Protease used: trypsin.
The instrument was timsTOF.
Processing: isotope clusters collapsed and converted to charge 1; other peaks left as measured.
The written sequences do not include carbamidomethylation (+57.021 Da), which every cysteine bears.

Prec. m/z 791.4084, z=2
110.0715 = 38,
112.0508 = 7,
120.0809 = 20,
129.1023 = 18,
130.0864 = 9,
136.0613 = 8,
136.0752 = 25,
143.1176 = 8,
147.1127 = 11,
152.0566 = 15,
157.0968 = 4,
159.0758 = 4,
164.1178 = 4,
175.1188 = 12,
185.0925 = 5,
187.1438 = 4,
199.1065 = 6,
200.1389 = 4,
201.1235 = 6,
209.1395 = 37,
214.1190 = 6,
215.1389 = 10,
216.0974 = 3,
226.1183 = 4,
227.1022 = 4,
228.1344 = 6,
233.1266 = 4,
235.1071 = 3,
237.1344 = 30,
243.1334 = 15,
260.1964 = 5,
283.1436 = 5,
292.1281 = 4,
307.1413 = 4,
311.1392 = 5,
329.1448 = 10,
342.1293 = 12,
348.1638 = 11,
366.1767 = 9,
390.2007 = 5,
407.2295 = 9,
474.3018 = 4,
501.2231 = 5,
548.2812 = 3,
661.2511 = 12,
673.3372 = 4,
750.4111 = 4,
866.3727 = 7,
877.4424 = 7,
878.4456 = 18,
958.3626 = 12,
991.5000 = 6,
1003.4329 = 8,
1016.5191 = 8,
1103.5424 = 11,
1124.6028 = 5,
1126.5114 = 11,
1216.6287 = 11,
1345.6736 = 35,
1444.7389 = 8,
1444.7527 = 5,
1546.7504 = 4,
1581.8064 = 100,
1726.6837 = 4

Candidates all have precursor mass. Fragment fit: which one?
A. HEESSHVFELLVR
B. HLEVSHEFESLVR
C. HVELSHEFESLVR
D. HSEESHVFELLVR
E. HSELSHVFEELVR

C
The b and y ions that match come to 2 for A, 6 for B, 11 for C, 2 for D and 2 for E.

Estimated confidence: high, 99%
Marked peaks: 110.0715 (H immonium), 120.0809 (F immonium), 175.1188 (y(1)), 209.1395 (a(2)), 237.1344 (b(2)), 348.1638 (b(3)-18), 366.1767 (b(3)), 474.3018 (y(4)), 548.2812 (b(5)-18), 673.3372 (y(11)^2), 750.4111 (y(6)), 1016.5191 (y(8)), 1103.5424 (y(9)), 1216.6287 (y(10)), 1345.6736 (y(11)), 1444.7389 (y(12)), 1581.8064 (prec)